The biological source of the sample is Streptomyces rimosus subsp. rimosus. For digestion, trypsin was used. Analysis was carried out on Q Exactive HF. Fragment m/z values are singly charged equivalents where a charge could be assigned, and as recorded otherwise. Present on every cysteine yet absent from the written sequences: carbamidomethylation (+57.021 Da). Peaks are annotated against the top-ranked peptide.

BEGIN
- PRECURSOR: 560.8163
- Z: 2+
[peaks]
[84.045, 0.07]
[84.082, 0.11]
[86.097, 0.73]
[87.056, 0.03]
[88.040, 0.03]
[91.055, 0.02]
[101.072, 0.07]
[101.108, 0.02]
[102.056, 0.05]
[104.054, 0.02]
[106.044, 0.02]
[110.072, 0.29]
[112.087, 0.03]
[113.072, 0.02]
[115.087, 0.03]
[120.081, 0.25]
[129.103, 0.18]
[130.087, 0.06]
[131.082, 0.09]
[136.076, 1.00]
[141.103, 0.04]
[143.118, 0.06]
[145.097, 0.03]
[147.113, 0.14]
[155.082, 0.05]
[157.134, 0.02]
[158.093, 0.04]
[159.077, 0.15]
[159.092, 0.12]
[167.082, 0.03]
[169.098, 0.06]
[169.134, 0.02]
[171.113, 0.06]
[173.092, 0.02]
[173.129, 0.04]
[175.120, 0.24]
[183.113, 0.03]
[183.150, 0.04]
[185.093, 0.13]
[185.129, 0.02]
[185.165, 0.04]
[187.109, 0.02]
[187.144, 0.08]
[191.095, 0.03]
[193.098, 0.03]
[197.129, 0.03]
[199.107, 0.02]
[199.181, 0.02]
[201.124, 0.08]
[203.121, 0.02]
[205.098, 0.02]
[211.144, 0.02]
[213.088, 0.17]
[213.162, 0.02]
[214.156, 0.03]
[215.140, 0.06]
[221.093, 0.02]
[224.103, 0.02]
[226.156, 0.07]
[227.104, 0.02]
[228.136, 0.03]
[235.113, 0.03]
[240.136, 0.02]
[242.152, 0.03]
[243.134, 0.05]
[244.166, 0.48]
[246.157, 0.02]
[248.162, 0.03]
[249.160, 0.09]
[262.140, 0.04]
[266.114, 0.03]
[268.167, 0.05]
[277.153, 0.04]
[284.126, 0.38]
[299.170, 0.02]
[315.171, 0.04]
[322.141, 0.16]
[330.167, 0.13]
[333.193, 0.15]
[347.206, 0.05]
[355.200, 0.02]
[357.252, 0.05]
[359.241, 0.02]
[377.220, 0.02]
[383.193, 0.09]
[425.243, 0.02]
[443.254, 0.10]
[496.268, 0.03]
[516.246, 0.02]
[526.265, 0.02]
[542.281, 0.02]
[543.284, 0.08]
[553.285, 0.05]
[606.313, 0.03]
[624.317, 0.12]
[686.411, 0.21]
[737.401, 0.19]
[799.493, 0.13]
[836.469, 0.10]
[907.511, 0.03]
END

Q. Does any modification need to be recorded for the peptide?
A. Nope.

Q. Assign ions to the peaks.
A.
| m/z | ion |
|---|---|
| 147.113 | y1+ +K |
| 244.166 | y2+ +P |
| 357.252 | y3+ +I |
| 686.411 | y6+ +SLE |
| 799.493 | y7+ +L |
| 159.077 | b2+ +TG |
| 322.141 | b3+ +Y |
| 129.103 | y1-H2O+ |
| 130.087 | y1-NH3+ |
| 226.156 | y2-H2O+ |
| 131.082 | a2+ |
| 330.167 | internal-SLE |
| 443.254 | internal-LSLE |
| 84.045 | imm. E-H2O |
| 84.082 | imm. K-NH3 |
| 86.097 | imm. L/I |
| 101.108 | imm. K |
| 102.056 | imm. E |
| 136.076 | imm. Y |

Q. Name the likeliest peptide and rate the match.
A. TGYLSLEIPK (99%)